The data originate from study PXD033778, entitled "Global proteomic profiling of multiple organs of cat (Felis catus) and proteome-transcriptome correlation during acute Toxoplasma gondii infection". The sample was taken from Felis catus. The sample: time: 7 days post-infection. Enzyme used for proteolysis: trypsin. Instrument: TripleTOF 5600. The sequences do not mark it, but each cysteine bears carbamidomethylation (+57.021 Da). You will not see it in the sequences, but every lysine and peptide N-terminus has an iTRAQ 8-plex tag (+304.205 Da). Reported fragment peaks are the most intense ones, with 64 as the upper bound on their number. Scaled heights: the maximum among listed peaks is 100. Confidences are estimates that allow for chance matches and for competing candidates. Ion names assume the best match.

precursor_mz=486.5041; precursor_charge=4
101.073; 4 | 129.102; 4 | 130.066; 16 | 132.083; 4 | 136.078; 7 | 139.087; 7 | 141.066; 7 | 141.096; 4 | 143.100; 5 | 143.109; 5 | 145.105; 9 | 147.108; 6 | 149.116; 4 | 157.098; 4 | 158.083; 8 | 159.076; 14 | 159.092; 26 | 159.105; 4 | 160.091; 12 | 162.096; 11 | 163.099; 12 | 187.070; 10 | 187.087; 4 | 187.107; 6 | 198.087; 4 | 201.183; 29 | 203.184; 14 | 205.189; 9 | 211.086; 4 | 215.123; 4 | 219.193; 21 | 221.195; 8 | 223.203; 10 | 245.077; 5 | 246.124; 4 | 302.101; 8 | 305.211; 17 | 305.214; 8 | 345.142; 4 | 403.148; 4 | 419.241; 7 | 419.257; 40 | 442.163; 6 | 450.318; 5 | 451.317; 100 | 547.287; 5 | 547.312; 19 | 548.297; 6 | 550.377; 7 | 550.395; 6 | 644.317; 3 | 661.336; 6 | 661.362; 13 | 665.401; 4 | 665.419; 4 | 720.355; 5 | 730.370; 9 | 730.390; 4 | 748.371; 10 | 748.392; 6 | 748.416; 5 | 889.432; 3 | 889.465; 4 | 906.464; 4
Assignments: 451.32 y1, 550.40 y2, 665.42 y3, 419.26 b1, 547.31 b2, 661.36 b3, 748.39 b4, 730.37 b4-H2O, 302.10 GED internal, 345.14 GTGE internal, 403.15 TGED internal, 101.07 Q immonium, 159.09 W immonium, 305.21 tag ion
Likeliest peptide: NQNSWGTGEDVK - 0.99
Calculated mass: 1942.0006 Da; Mass error: -6.8 ppm; Backbone bonds with an ion: 7 of 11; Protein's organism: Felis catus